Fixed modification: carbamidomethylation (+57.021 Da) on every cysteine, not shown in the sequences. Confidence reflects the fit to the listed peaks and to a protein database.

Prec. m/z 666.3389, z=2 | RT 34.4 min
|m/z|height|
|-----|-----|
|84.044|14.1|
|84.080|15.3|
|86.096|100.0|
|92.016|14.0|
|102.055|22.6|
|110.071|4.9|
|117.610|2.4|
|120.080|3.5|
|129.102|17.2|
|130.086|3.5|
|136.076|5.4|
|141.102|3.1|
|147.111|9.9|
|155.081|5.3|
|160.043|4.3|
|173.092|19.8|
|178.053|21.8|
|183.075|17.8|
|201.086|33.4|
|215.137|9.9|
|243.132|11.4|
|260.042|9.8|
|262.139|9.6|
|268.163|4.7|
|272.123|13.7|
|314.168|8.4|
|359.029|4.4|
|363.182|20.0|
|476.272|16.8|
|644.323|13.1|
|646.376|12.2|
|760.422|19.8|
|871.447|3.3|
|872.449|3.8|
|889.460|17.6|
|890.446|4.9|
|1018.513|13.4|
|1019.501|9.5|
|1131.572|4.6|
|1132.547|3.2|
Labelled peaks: 84.044 immonium E-H2O | 84.080 immonium K-NH3 | 86.096 immonium L/I | 102.055 a1 | 129.102 y1-H2O | 130.086 y1-NH3 | 147.111 y1 | 173.092 a2 | 183.075 b2-H2O | 201.086 b2 | 215.137 internal IT | 243.132 internal LE | 262.139 y2 | 314.168 b3 | 363.182 y3 | 476.272 y4 | 646.376 y6 | 760.422 y7 | 871.447 y8-H2O | 872.449 y8-NH3 | 889.460 y8 | 1018.513 y9 | 1131.572 y10
Match: EALEENGIITDK
Match confidence: 0.99
Other contenders: none close
PTMs: none; Mass error: +1.2 ppm; Share of listed intensity explained: 76%; Protein: Lymphokine-activated killer T-cell-originated protein kinase (Pbk, Q9JJ78); Position in protein: 215-226; Residues whose order the peaks leave open: E1-A2, G7-I8

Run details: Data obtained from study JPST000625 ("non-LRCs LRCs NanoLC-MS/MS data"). Source species: Mus musculus. Experimental condition: material: neural progenitor cells (CD133+CD24–), lateral ganglionic eminence; genotype: Tet-on H2B-GFP transgenic; treatment: doxycycline pulse at E9.5; time: embryonic day 17.5. Proteolytic enzyme: trypsin. Instrument of acquisition: Q Exactive.